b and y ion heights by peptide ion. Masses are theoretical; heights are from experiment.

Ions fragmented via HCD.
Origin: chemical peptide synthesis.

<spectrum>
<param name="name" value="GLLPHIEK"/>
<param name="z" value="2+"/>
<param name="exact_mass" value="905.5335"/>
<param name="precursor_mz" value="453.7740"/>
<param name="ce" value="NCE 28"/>
<mz_values>147.113 171.113 263.653 276.155 284.197 312.179 368.721 389.239 425.263 518.309 526.298 623.351 631.393 736.435 760.435</mz_values>
<intensity_values>0.04 0.24 0.05 0.02 0.08 0.14 0.18 0.07 0.01 0.01 0.10 1.00 0.01 0.20 0.02</intensity_values>
<ann>"y1" "b2" "y4^2" "y2" "b3" "y5^2" "y6^2" "y3" "y7^2" "b5" "y4" "y5" "b6" "y6" "b7"</ann>
</spectrum>

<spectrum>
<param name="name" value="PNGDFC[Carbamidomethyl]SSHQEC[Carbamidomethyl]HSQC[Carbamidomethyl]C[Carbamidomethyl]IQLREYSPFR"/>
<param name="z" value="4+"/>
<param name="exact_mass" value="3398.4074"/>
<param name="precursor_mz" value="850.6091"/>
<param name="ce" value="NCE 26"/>
<mz_values>175.119 212.103 269.124 384.151 630.241 714.321 778.786 814.887 845.707 878.917 903.729 922.433 957.072 990.962 1006.095 1063.444 1101.459 1135.499</mz_values>
<intensity_values>0.29 0.68 0.24 0.48 0.22 0.14 0.15 0.17 0.45 0.25 0.18 0.48 0.38 0.32 0.40 1.00 0.51 0.22</intensity_values>
<ann>"y1" "b2" "b3" "b4" "b11^2" "y16^3" "b13^2" "y12^2" "y19^3" "y13^2" "y21^3" "y14^2" "y22^3" "y15^2" "y23^3" "y25^3" "y26^3" "y17^2"</ann>
</spectrum>

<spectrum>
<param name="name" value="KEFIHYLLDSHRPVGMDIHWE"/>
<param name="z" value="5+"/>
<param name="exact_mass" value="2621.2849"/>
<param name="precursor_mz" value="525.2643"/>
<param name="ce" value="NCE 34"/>
<mz_values>148.060 258.145 328.182 334.140 409.713 466.255 471.199 488.566 513.940 518.297 522.797 546.291 579.314 580.311 584.283 598.321 620.301 655.356 680.344 699.310 818.420 1020.012</mz_values>
<intensity_values>1.00 0.16 0.23 0.44 0.21 0.16 0.43 0.45 0.12 0.24 0.10 0.17 0.10 0.23 0.29 0.31 0.28 0.39 0.42 0.39 0.23 0.31</intensity_values>
<ann>"y1" "b2" "b5^2" "y2" "b6^2" "b7^2" "y3" "y12^3" "b12^3" "b4" "b8^2" "b13^3" "b14^3" "b9^2" "y4" "b15^3" "y10^2" "b5" "b17^3" "y5" "b6" "b17^2"</ann>
</spectrum>

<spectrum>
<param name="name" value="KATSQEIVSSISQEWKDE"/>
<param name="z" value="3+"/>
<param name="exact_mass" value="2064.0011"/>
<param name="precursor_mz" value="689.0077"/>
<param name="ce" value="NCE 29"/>
<mz_values>148.060 200.139 263.087 301.187 323.164 379.706 391.182 429.240 461.201 472.756 516.272 516.278 517.743 577.262 616.330 645.320 706.304 744.881 758.404 834.363 857.473 901.968 921.395 933.442 944.505 959.481 1031.537 1034.479 1121.511 1144.621 1208.543</mz_values>
<intensity_values>0.56 0.05 0.37 0.05 0.13 0.31 0.64 0.34 0.07 0.09 0.14 0.14 0.03 0.55 0.11 0.70 0.32 0.11 1.00 0.20 0.47 0.07 0.87 0.04 0.16 0.21 0.34 0.10 0.08 0.11 0.17</intensity_values>
<ann>"y1" "b2" "y2" "b3" "b6^2" "b7^2" "y3" "b8^2" "y7^2" "b9^2" "b10^2" "b5" "y8^2" "y4" "b12^2" "b6" "y5" "b14^2" "b7" "y6" "b8" "b16^2" "y7" "y16^2" "b9" "b17^2" "b10" "y8" "y9" "b11" "y10"</ann>
</spectrum>

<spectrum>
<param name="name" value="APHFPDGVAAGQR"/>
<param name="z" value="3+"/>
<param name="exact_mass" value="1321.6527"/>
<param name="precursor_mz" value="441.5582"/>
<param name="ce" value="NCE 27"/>
<mz_values>169.097 175.119 216.122 251.640 301.174 303.178 306.156 333.156 360.199 361.666 411.201 431.236 435.725 446.719 453.224 482.238 502.273 550.277 577.789 601.342 626.315 658.363 665.304 722.326 821.394 892.431</mz_values>
<intensity_values>0.02 0.07 0.06 0.16 0.02 0.04 0.02 0.02 0.60 0.04 0.10 0.70 0.01 0.05 0.09 0.02 1.00 0.02 0.02 0.01 0.02 0.02 0.02 0.32 0.17 0.05</intensity_values>
<ann>"b2" "y1" "y4^2" "y5^2" "y6^2" "y2" "b3" "b6^2" "y3" "b7^2" "b8^2" "y4" "y9^2" "b9^2" "b4" "b10^2" "y5" "b5" "y11^2" "y6" "y12^2" "y7" "b6" "b7" "b8" "b9"</ann>
</spectrum>

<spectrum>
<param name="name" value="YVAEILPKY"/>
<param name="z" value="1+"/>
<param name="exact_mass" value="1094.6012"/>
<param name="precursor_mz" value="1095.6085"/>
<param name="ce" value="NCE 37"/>
<mz_values>263.139 310.176 334.176 407.229 463.219 520.313 576.303</mz_values>
<intensity_values>1.00 0.43 0.78 0.47 0.72 0.09 0.06</intensity_values>
<ann>"b2" "y2" "b3" "y3" "b4" "y4" "b5"</ann>
</spectrum>